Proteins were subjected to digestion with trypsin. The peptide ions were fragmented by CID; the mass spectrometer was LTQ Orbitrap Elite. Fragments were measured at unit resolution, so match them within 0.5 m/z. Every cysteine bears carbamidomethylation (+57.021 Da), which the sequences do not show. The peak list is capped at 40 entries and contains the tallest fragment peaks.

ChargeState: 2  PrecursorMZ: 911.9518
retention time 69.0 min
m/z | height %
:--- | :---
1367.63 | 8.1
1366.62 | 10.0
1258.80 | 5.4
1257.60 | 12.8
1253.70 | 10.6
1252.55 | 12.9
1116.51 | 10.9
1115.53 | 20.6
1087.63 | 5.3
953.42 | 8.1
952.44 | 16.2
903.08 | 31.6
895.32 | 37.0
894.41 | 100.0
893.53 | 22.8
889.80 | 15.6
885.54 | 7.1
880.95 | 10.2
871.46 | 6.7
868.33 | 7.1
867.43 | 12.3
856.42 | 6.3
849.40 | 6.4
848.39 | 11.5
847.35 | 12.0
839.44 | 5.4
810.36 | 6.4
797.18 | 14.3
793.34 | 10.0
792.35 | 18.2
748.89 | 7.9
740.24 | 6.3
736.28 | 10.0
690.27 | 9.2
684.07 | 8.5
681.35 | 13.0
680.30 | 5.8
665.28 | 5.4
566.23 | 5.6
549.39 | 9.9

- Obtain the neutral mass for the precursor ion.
  With 1.00728 as the proton mass, (m/z − 1.00728) × 2 = 1821.889 Da.

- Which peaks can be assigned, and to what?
  566.23 y4; 665.28 y5; 736.28 y6; 952.44 y8; 1115.53 y9; 1252.55 y10; 1366.62 y11; 684.07 y11(2+); 740.24 y12(2+); 797.18 y13(2+); 871.46 b7; 1087.63 b9; 1257.60 b11; 690.27 b6-18; 680.30 a6; 549.39 y9-18(2+) or y4-17; 847.35 y14(2+) or y7-18; 903.08 p-18(2+); 953.42 y8 13C; 1116.51 y9 13C; 1253.70 y10 13C

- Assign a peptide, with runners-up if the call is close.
  1. ETILNHYSEAVQQYK: 0.99